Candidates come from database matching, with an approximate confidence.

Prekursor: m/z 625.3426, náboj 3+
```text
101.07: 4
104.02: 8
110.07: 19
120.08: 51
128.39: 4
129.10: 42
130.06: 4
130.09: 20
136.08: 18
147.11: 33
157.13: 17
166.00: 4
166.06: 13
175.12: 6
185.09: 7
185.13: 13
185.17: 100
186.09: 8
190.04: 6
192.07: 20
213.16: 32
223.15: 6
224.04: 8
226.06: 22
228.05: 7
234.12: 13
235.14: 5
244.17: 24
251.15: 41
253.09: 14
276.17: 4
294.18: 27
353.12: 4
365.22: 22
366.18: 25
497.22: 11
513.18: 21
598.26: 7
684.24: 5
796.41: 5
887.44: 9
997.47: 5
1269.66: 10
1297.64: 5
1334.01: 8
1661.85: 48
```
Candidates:
1) VIANAEGNRTTPSVVAFK (toss-up)
What each peak is:
mz,ion
147.11,y1
294.18,y2
365.22,y3
1661.85,y16
213.16,b2
129.10,y1-H2O
130.09,y1-NH3
276.17,y2-H2O
185.17,a2
157.13,int. IA-CO
185.09,int. PS
185.13,int. IA
186.09,int. AN
120.08,imm. F

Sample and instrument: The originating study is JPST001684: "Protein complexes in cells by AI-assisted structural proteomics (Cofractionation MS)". The sample is from Bacillus subtilis subsp. subtilis str. 168. Experimental condition: strain: 168. Cleaved with trypsin. The peptides were measured on Q Exactive.